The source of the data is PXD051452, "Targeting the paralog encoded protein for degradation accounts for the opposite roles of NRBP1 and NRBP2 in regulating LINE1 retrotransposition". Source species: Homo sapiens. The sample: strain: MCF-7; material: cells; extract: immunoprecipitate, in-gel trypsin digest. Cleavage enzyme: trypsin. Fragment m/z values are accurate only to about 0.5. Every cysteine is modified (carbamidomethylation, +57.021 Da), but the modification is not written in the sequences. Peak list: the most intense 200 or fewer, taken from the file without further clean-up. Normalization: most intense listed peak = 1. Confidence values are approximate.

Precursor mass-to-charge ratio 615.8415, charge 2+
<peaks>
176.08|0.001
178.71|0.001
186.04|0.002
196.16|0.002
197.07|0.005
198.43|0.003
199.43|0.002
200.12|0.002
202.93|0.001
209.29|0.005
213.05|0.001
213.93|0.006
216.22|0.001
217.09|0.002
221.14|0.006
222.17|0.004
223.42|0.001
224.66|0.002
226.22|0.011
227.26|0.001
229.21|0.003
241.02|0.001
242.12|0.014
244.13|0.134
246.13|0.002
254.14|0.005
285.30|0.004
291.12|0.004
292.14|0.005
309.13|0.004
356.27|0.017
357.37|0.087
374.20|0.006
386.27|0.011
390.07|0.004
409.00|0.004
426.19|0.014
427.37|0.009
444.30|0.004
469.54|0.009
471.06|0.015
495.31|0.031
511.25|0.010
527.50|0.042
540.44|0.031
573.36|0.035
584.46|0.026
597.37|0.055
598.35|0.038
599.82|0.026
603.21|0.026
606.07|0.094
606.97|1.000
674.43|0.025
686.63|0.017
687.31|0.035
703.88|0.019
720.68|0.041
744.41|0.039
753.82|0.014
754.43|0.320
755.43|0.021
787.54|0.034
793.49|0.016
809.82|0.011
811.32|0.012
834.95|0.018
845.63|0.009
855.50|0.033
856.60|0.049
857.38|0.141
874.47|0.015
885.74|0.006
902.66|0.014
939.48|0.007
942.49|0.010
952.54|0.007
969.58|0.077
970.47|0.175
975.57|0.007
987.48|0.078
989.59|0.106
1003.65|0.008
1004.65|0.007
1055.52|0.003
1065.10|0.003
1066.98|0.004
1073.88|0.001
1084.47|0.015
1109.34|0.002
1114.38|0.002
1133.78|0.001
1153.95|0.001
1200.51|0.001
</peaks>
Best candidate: QISDLM(ox)GLIPK
Est. probability: 99%
Elemental formula: C54H95N13O17S | Calculated monoisotopic mass: 1229.6690 Da | Intensity explained: 65% | Bonds covered: 6 of 10 | Organism: Homo sapiens | Measured neutral mass: 1229.668 Da
Fragment annotation: 244.13 [y2+]; 357.37 [y3+]; 527.50 [y5+]; 674.43 [y6+]; 787.54 [y7+]; 989.59 [y9+]; 495.31 [y9++]; 987.48 [b9+]; 540.44 [b5-NH3+]; 687.31 [b6-NH3+]; 744.41 [b7-NH3+]; 856.60 [b8-H2O+]; 857.38 [b8-NH3+]; 969.58 [b9-H2O+]; 970.47 [b9-NH3+]; 606.97 [p-H2O++]